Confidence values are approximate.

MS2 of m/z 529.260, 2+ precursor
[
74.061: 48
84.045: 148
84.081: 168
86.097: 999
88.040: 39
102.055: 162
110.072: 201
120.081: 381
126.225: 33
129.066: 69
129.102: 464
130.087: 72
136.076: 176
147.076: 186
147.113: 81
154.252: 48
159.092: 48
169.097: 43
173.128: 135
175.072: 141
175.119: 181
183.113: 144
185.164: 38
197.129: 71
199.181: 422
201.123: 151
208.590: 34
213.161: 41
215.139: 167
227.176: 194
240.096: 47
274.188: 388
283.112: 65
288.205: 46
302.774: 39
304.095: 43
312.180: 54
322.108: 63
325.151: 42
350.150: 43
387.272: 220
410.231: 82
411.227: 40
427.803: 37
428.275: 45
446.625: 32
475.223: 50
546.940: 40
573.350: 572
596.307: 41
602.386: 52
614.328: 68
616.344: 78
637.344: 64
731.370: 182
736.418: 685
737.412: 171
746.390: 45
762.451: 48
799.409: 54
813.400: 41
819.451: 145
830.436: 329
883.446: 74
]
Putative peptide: SSM[Oxidation]YWLRV
Estimated confidence: 99%
Molecular formula: C48H72N12O13S; Monoisotopic mass: 1056.5063 Da; Backbone bonds with an ion: 5 of 7; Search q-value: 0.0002; Source protein: Mitochondrial-processing peptidase subunit beta (UQCR-C1, Q9VFF0)
Annotation:
86.097	L/I immonium
136.076	Y immonium
147.076	a(2)
159.092	W immonium
175.072	b(2)
274.188	y(2)
304.095	b(3)-H2O
322.108	b(3)
387.272	y(3)
573.350	y(4)
736.418	y(5)
819.451	y(6)-CH4SO
883.446	y(6)

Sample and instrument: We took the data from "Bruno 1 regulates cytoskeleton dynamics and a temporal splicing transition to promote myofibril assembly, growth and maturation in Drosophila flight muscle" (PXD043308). The origin of the sample is Drosophila melanogaster. The digest was prepared with trypsin. The peptide ions were fragmented by HCD; the mass spectrometer was Q Exactive HF.